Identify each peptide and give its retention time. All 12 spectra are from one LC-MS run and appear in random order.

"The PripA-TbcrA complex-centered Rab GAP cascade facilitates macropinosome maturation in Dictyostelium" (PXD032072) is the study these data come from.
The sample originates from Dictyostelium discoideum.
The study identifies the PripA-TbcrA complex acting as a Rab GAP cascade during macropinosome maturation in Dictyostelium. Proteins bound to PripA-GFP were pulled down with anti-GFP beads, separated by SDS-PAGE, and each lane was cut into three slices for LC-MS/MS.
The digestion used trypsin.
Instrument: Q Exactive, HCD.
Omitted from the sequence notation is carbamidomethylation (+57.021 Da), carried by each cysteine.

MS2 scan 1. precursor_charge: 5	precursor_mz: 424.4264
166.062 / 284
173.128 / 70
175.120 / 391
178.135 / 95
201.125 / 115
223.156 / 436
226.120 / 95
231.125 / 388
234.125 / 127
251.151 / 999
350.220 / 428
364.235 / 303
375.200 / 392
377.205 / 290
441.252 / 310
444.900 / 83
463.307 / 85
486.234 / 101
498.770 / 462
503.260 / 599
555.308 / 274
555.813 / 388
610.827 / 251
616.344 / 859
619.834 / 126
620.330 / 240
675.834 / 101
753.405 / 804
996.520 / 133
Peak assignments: 173.128 -> int. IS-CO, 175.120 -> y1, 201.125 -> int. IS, 223.156 -> int. IH-CO, 251.151 -> int. IH, 350.220 -> b3, 364.235 -> int. IHI, 375.200 -> y3, 377.205 -> y6++, 441.252 -> y7++, 463.307 -> b4, 486.234 -> y4-NH3, 498.770 -> y8++, 503.260 -> y4, 555.308 -> y9++, 610.827 -> y10-H2O++, 616.344 -> y5, 619.834 -> y10++, 675.834 -> y11-NH3++, 753.405 -> y6, 996.520 -> y8
Hits:
  VIHISSNEELDKHLQAER	very high
Retention time: 30.8 min

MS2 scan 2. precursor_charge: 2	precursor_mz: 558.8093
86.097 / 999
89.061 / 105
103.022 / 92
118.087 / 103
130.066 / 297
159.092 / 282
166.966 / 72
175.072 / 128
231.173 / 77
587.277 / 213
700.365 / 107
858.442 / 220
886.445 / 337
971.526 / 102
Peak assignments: 86.097 -> L/I immonium, 118.087 -> y1, 159.092 -> W immonium, 175.072 -> a2, 231.173 -> y2, 587.277 -> b5, 700.365 -> b6, 886.445 -> b7
Hits:
  DSLDRLWIV	very high
Retention time: 67.6 min

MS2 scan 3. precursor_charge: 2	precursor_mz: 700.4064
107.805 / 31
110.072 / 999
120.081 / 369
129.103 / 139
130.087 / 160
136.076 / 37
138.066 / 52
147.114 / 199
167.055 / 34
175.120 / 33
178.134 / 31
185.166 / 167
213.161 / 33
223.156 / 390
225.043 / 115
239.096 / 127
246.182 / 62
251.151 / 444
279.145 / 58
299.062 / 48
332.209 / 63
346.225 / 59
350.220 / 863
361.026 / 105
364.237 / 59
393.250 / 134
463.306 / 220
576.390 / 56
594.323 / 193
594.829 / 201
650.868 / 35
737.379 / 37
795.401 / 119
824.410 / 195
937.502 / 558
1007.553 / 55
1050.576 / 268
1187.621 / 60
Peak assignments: 110.072 -> H immonium, 120.081 -> F immonium, 129.103 -> y1-H2O, 130.087 -> y1-NH3, 147.114 -> y1, 185.166 -> a2, 213.161 -> b2, 223.156 -> int. IH-CO, 246.182 -> y2, 251.151 -> int. IH, 332.209 -> b6++, 350.220 -> b3, 364.237 -> int. IHI, 393.250 -> y3, 463.306 -> b4, 576.390 -> b5, 594.323 -> y10++, 594.829 -> y10++ M+1, 650.868 -> y11++, 737.379 -> y6, 824.410 -> y7, 937.502 -> y8, 1007.553 -> b9, 1050.576 -> y9, 1187.621 -> y10
Hits:
  VIHILSTQDFVK	very high
Retention time: 45.0 min

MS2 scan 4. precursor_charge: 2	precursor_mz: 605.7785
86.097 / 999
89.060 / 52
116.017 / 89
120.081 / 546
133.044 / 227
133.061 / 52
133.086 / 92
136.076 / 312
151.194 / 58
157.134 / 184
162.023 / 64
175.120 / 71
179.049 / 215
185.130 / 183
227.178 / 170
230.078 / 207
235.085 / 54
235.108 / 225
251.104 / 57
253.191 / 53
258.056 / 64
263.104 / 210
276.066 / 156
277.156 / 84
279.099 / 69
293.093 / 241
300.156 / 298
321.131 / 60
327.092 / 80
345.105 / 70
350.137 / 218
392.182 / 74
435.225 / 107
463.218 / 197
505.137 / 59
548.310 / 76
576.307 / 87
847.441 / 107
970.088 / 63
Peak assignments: 86.097 -> L/I immonium, 133.044 -> C(cam) immonium, 136.076 -> Y immonium, 157.134 -> a2, 179.049 -> y1, 185.130 -> b2, 227.178 -> int. LI, 230.078 -> int. DN, 251.104 -> int. DY-CO, 276.066 -> y2-NH3, 277.156 -> int. YL, 279.099 -> int. DY, 293.093 -> y2, 300.156 -> b3, 350.137 -> int. ADY, 392.182 -> int. DYL, 435.225 -> a4, 463.218 -> b4, 505.137 -> y4-NH3, 548.310 -> a5, 576.307 -> b5
Hits:
  LADYLIDNNC	very high
Retention time: 51.5 min

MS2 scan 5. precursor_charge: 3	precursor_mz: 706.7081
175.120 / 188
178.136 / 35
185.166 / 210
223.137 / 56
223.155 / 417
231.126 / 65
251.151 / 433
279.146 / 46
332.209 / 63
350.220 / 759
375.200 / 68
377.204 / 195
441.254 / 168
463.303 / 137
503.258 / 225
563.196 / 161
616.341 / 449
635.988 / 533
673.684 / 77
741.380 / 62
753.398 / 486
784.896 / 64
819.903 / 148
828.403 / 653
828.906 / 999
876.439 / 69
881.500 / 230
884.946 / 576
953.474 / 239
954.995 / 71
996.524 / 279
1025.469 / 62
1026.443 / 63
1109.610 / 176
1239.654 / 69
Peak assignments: 175.120 -> y1, 185.166 -> a2, 223.155 -> int. IH-CO, 251.151 -> int. IH, 332.209 -> b3-H2O, 350.220 -> b3, 375.200 -> y3, 377.204 -> y6++, 441.254 -> y7++, 463.303 -> b4, 503.258 -> y4, 616.341 -> y5, 635.988 -> y16+++, 673.684 -> y17+++, 741.380 -> y12++, 753.398 -> y6, 784.896 -> y13++, 828.403 -> y14++, 828.906 -> y14++ M+1, 876.439 -> y15-NH3++, 881.500 -> y7, 884.946 -> y15++, 953.474 -> y16++, 996.524 -> y8, 1109.610 -> y9
Hits:
  VIHISSNEELDKHLQAER	very high
Retention time: 31.3 min

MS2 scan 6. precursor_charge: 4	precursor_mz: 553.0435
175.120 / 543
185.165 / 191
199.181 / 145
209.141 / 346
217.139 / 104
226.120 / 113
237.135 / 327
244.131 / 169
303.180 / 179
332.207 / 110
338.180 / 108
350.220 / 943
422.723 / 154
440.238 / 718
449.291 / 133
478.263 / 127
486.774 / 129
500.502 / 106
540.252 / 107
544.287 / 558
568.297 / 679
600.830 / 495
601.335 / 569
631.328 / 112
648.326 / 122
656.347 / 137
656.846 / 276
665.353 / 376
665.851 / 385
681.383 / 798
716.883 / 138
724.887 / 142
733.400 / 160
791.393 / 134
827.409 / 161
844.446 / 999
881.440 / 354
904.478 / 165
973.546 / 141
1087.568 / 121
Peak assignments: 175.120 -> y1, 185.165 -> a2, 209.141 -> int. HV-CO, 237.135 -> int. HV, 244.131 -> int. DK, 303.180 -> y2, 332.207 -> b3-H2O, 350.220 -> b3, 422.723 -> y6++, 440.238 -> y3, 449.291 -> b4, 478.263 -> y7-NH3++, 486.774 -> y7++, 544.287 -> y8++, 568.297 -> y4, 600.830 -> y9++, 601.335 -> y9++ M+1, 656.347 -> y10-H2O++, 665.353 -> y10++, 665.851 -> y10++ M+1, 681.383 -> y5, 733.400 -> b7-H2O, 844.446 -> y6, 1087.568 -> y8
Hits:
  VIHVTSNEELDKYLQHQR	very high
Retention time: 36.1 min

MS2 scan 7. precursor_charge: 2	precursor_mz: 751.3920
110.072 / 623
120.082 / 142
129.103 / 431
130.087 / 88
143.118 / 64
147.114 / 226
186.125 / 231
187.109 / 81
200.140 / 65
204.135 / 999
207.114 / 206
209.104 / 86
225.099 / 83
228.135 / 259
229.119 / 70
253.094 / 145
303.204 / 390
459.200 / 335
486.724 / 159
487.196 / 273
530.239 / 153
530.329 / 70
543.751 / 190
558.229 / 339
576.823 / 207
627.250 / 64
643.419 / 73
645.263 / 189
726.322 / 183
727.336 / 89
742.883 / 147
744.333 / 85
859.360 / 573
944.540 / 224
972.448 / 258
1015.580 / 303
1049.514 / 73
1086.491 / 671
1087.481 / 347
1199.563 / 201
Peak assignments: 110.072 -> H immonium, 120.082 -> F immonium, 129.103 -> y1-H2O, 130.087 -> y1-NH3, 147.114 -> y1, 186.125 -> y2-H2O, 187.109 -> y2-NH3, 200.140 -> int. IN-CO, 204.135 -> y2, 207.114 -> a2, 209.104 -> int. HA, 225.099 -> int. DH-CO, 228.135 -> int. IN, 229.119 -> int. DI, 253.094 -> int. DH, 303.204 -> y3, 459.200 -> a4, 486.724 -> b9++, 487.196 -> b4, 530.239 -> a5, 530.329 -> y5, 543.751 -> b10++, 558.229 -> b5, 576.823 -> y11++, 627.250 -> b6-H2O, 643.419 -> y6, 645.263 -> b6, 726.322 -> b7-H2O, 742.883 -> precursor-NH3++, 744.333 -> b7, 859.360 -> b8, 944.540 -> y9, 972.448 -> b9, 1015.580 -> y10, 1086.491 -> b10, 1199.563 -> b11
Hits:
  SFDHASVDINLVGK	very high
Retention time: 43.2 min

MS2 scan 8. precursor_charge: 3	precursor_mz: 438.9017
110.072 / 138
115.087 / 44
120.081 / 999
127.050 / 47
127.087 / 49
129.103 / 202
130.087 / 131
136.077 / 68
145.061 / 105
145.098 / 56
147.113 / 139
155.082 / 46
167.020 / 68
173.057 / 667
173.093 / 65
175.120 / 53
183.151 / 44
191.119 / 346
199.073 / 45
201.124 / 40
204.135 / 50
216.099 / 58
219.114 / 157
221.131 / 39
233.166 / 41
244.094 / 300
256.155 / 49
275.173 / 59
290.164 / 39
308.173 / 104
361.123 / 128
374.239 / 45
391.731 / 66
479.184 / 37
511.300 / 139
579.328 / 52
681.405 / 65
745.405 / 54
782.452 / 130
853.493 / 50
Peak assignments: 110.072 -> H immonium, 120.081 -> F immonium, 129.103 -> y1-H2O, 130.087 -> y1-NH3, 145.061 -> a2, 145.098 -> int. AT-CO, 147.113 -> y1, 155.082 -> int. AT-H2O, 173.057 -> b2, 173.093 -> int. AT, 191.119 -> int. AF-CO, 204.135 -> y2, 216.099 -> a3, 219.114 -> int. AF, 244.094 -> b3, 256.155 -> y5++, 275.173 -> y3, 308.173 -> int. GIH, 374.239 -> y4, 391.731 -> y8++, 511.300 -> y5, 681.405 -> y7, 782.452 -> y8, 853.493 -> y9
Hits:
  DGAAFATGIHVAGK	very high
Retention time: 35.6 min

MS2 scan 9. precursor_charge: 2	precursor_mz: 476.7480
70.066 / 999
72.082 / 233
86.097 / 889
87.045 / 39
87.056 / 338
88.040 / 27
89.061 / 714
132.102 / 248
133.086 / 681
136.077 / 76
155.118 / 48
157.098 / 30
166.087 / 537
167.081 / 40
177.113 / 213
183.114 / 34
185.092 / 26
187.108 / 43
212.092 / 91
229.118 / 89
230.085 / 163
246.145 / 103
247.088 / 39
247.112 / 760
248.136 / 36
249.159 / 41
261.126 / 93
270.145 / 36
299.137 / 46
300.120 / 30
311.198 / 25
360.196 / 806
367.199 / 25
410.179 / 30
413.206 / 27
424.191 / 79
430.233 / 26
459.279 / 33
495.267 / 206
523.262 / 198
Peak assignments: 70.066 -> P immonium, 72.082 -> V immonium, 86.097 -> L/I immonium, 87.056 -> N immonium, 132.102 -> y1, 136.077 -> Y immonium, 157.098 -> int. PS-CO, 167.081 -> int. PS-H2O, 183.114 -> b2-CH4SO, 185.092 -> int. PS, 229.118 -> y2-NH3, 246.145 -> y2, 247.112 -> b2, 261.126 -> int. M[+15.9949]L, 299.137 -> int. PSN, 360.196 -> b3, 413.206 -> y4-NH3, 424.191 -> int. M[+15.9949]LY, 430.233 -> y4, 495.267 -> a4, 523.262 -> b4
Hits:
  VM[+15.9949]LYPSNI	very high
Retention time: 50.1 min

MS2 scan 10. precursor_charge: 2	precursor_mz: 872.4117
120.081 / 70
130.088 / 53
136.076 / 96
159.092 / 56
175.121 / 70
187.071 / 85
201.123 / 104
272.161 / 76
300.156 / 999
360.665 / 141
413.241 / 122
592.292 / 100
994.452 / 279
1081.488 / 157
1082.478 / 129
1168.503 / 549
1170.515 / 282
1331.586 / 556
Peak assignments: 130.088 -> y1-NH3, 136.076 -> Y immonium, 159.092 -> W immonium, 187.071 -> b2, 272.161 -> a3, 300.156 -> b3, 413.241 -> b4, 592.292 -> y4, 994.452 -> y7, 1081.488 -> y8, 1168.503 -> y9, 1331.586 -> y10
Hits:
  ADILYSSTWDCWVK	very high
Retention time: 64.4 min

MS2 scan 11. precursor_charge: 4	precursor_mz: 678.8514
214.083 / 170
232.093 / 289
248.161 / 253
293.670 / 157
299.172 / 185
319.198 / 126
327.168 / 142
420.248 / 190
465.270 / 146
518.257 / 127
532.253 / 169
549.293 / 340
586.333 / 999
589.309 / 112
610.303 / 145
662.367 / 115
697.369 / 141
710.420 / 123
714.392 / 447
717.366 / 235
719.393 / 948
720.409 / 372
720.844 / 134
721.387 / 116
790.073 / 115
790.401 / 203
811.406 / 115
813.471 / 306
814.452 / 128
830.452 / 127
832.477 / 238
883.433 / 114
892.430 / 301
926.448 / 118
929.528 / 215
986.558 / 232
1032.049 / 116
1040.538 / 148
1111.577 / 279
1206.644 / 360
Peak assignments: 214.083 -> b3-H2O, 232.093 -> b3, 248.161 -> y2, 319.198 -> y3, 327.168 -> b4-H2O, 420.248 -> y4, 465.270 -> y9++, 532.253 -> y5-NH3, 549.293 -> y5, 662.367 -> y6, 719.393 -> y7, 790.073 -> y22+++, 790.401 -> y22+++ M+1, 832.477 -> y8, 883.433 -> b17-H2O++, 892.430 -> b17++, 929.528 -> y9, 986.558 -> y10, 1032.049 -> y19++, 1206.644 -> y12
Hits:
  SGSISAM[+15.9949]ELQHLHVGYGPLGIETATK	very high
Retention time: 51.3 min

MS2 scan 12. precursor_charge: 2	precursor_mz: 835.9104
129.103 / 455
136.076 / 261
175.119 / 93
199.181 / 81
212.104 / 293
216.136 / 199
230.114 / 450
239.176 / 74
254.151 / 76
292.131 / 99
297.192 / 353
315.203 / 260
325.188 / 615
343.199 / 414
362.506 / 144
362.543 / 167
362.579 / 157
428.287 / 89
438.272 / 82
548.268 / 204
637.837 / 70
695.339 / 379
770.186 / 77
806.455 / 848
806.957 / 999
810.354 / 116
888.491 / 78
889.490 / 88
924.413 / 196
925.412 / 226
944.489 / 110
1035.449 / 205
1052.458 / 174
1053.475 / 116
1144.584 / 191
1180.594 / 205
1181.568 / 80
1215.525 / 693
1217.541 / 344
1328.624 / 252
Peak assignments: 129.103 -> y1-H2O, 136.076 -> Y immonium, 212.104 -> b3-H2O, 230.114 -> b3, 292.131 -> int. YQ, 315.203 -> a4, 325.188 -> b4-H2O, 343.199 -> b4, 438.272 -> b5-H2O, 548.268 -> y5, 695.339 -> y6, 810.354 -> y7, 924.413 -> y8, 925.412 -> y8 M+1, 1035.449 -> y9-NH3, 1052.458 -> y9, 1215.525 -> y10, 1328.624 -> y11
Hits:
  AGTLIYQNDFGNTEK	very high
Retention time: 40.4 min